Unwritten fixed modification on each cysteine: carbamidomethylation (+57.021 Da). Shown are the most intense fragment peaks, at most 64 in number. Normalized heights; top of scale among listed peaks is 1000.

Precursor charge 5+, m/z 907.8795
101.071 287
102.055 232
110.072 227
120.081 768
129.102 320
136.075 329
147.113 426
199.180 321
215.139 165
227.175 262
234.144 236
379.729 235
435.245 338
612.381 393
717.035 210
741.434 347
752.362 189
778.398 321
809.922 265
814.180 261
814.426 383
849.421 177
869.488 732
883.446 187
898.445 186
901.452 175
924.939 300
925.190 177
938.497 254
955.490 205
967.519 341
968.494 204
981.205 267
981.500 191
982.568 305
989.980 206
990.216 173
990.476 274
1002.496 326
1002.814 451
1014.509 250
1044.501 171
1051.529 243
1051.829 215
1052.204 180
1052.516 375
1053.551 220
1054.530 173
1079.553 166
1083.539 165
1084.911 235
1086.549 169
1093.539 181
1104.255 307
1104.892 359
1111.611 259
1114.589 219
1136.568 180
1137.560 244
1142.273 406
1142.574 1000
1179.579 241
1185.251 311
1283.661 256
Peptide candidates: {"IRTLQEQLENGPNTQLARLQQENSILRDALNQATSQVESK isolated at M+1": 0.50, "IRTLQEQLEN(+0.98)GPNTQLARLQQENSILRDALNQATSQVESK": 0.35}
From protein: Ribosome-binding protein 1 (RRBP1, Q9P2E9); Residues: 780-819; Organism: Homo sapiens
Peaks accounted for, assuming the first: 869.49 b7 | 147.11 y1 | 612.38 b5 | 741.43 b6 | 435.25 b7++ | 778.40 y7 | 129.10 y1-H2O | 982.57 b8 | 101.07 immonium Q | 1111.61 b9 | 234.14 y2 | 1084.91 y29+++ | 102.06 immonium E | 849.42 y8

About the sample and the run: Species: Homo sapiens. Conditions of this sample: method: Q Exactive, LC-MS/MS. The enzyme used for digestion was trypsin. Fragmentation type: HCD.